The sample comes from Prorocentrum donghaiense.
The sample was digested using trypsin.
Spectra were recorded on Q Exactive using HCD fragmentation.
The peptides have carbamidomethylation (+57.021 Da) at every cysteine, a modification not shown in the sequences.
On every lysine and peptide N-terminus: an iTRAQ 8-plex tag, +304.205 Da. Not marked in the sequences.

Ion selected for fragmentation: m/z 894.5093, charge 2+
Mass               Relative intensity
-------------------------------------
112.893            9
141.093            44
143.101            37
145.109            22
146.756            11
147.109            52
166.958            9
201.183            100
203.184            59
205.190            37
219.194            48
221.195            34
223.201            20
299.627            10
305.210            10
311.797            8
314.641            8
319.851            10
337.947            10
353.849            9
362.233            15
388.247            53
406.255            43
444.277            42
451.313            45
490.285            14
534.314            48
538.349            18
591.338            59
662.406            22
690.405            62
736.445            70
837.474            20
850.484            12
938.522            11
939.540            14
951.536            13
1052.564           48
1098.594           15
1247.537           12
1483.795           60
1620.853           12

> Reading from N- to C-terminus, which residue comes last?
The residue is lysine (K).

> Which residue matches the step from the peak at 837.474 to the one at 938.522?
The separation is 101.048, consistent with threonine (T) at residue mass 101.048.

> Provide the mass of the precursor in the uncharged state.
It comes to 1787.004 Da, via (m/z − 1.00728) × 2.

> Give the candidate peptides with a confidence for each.
- TQGVFTNPTSK (prob. 0.99)

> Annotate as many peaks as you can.
whole tag	305.210
b1	406.255
y1	451.313
b2	534.314
y2	538.349
b3	591.338
a4	662.406
b4	690.405
y4	736.445
b5	837.474
y5	850.484
b6	938.522
y6	951.536
b7	1052.564
y7	1098.594

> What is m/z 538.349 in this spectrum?
You are looking at y2 at m/z 538.349, which corresponds to the last 2 residues (SK), charge 1+.

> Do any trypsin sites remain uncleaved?
None.